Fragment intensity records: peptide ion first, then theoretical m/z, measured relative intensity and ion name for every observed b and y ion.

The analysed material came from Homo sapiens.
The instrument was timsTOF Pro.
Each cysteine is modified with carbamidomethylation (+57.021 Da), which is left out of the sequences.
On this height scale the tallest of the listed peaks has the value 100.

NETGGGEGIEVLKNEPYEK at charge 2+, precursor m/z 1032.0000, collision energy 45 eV
244.09 66 b2
345.14 64 b3
402.16 61 b4
439.22 66 y3
516.20 56 b6
536.27 100 y4
645.25 37 b7
665.31 56 y5
702.27 44 b8
779.36 34 y6
815.35 70 b9
907.45 46 y7
944.40 12 b10
1020.54 77 y8
1119.60 11 y9
1248.65 11 y10
1284.64 11 b13
1361.73 21 y11
1418.75 44 y12
1527.73 47 b15

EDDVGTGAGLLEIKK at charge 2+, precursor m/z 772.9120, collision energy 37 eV
245.08 52 b2
275.21 41 y2
360.10 65 b3
388.29 50 y3
459.17 23 b4
516.19 48 b5
517.33 66 y4
617.24 49 b6
630.42 53 y5
674.26 9 b7
743.50 36 y6
745.30 77 b8
800.52 100 y7
802.32 29 b9
871.56 28 y8
915.41 41 b10
928.58 66 y9
1029.63 25 y10
1086.65 54 y11
1157.53 12 b12
1185.72 27 y12

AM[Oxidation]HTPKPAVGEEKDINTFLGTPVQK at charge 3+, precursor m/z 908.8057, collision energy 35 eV
356.14 49 b3
457.19 31 b4
471.29 68 y4
572.34 23 y5
629.36 57 y6
682.33 24 b6
696.85 100 b13 2+
730.91 52 y13 2+
742.45 89 y7
754.36 85 b14 2+
795.43 58 y14 2+
810.91 62 b15 2+
867.93 60 b16 2+
888.46 71 y16 2+
889.51 30 y8
990.56 66 y9
991.99 94 b18 2+
1022.04 49 y19 2+
1048.53 67 b19 2+
1077.04 45 b20 2+
1104.60 22 y10
1127.56 51 b21 2+
1134.62 21 y21 2+
1135.56 46 b11
1185.14 21 y22 2+
1225.62 66 b23 2+

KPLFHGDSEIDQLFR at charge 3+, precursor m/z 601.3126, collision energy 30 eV
226.15 21 b2
312.19 23 b5 2+
322.19 30 y2
339.24 16 b3
340.70 26 b6 2+
396.22 17 y6 2+
398.21 28 b7 2+
435.27 21 y3
441.73 15 b8 2+
486.31 15 b4
506.25 44 b9 2+
562.79 14 b10 2+
563.33 42 y4
620.30 27 b11 2+
623.37 20 b5
658.82 44 y11 2+
678.36 100 y5
684.33 11 b12 2+
732.35 14 y12 2+
740.88 19 b13 2+
788.89 33 y13 2+
791.44 30 y6
795.41 10 b7
814.41 16 b14 2+
837.42 43 y14 2+
882.45 10 b8
920.48 19 y7
1007.52 7 y8
1011.49 19 b9
1122.54 3 y9
1124.57 3 b10
1179.56 34 y10
1316.62 12 y11
1367.66 11 b12
1463.69 7 y12

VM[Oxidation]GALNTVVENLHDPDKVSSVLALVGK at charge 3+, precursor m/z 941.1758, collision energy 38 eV
204.13 96 y2
247.11 69 b2
303.20 13 y3
304.13 68 b3
375.17 100 b4
416.29 43 y4
487.32 48 y5
488.25 92 b5
600.41 23 y6
602.30 35 b6
656.90 19 y13 2+
697.86 88 b13 2+
703.34 27 b7
714.41 20 y14 2+
755.37 21 b14 2+
782.94 50 y15 2+
786.51 19 y8
802.41 86 b8
873.54 25 y9
896.50 60 y17 2+
901.48 21 b9
925.46 8 b17 2+
961.02 89 y18 2+
972.61 8 y10
974.99 46 b18 2+
1010.56 75 y19 2+
1030.52 8 b10
1060.09 40 y20 2+
1110.62 46 y21 2+
1144.57 10 b11
1167.64 56 y22 2+
1168.10 25 b22 2+
1203.62 33 b23 2+
1224.18 31 y23 2+
1259.70 29 y24 2+
1260.16 60 b24 2+
1288.21 79 y25 2+
1309.70 52 b25 2+
1312.78 20 y13
1361.73 27 y26 2+

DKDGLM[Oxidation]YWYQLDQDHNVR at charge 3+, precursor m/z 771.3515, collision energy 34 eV
263.15 56 y4 2+
274.19 29 y2
320.66 41 y5 2+
359.16 42 b3
384.69 42 y6 2+
388.23 44 y3
416.18 37 b4
420.18 32 b7 2+
442.20 100 y7 2+
498.75 37 y8 2+
513.22 25 b8 2+
525.29 50 y4
529.26 37 b5
562.78 26 y9 2+
594.76 34 b9 2+
640.32 45 y5
644.31 36 y10 2+
658.78 32 b10 2+
676.30 57 b6
715.33 26 b11 2+
737.35 45 y11 2+
768.37 55 y6
818.88 62 y12 2+
839.36 41 b7
883.40 66 y7
892.40 41 y13 2+
948.94 55 y14 2+
977.45 6 y15 2+
996.49 66 y8
1025.44 16 b8
1034.96 44 y16 2+
1124.54 63 y9
1188.50 13 b9
1287.61 12 y10
1316.56 6 b10

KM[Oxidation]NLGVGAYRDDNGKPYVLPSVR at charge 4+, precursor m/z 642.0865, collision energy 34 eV
276.14 9 b2
286.18 10 y5 2+
361.22 10 y3
390.18 6 b3
394.21 8 b8 2+
417.25 6 y7 2+
458.27 100 y4
465.77 24 y8 2+
503.26 7 b4
558.33 8 y10 2+
560.29 5 b5
571.36 41 y5
611.31 7 b11 2+
659.35 5 b6
668.82 8 b12 2+
670.42 34 y6
672.87 6 y12 2+
716.38 5 b7
754.35 1 b14 2+
833.49 10 y7
925.48 7 y16 2+
930.54 28 y8
950.48 5 b9
1058.64 3 y9
1115.66 1 y10
1146.58 7 b21 2+

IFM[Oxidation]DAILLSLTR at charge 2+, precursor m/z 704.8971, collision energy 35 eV
261.16 18 b2
276.17 25 y2
389.25 39 y3
408.20 16 b3
476.28 23 y4
523.22 29 b4
589.37 32 y5
594.26 56 b5
702.45 100 y6
707.34 32 b6
815.53 43 y7
820.43 8 b7
886.57 15 y8
933.51 10 b8
1001.60 34 y9
1020.54 3 b9
1148.63 15 y10
1295.70 4 y11

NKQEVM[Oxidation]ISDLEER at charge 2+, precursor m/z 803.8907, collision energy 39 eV
243.15 41 b2
304.16 59 y2
371.20 83 b3
433.20 60 y3
500.25 39 b4
546.29 78 y4
599.31 76 b5
661.32 69 y5
746.35 18 b6
748.35 100 y6
859.43 20 b7
861.43 25 y7
946.47 50 b8
1008.47 46 y8
1061.49 49 b9
1107.54 46 y9
1174.58 9 b10
1236.58 39 y10
1303.62 35 b11
1364.64 24 y11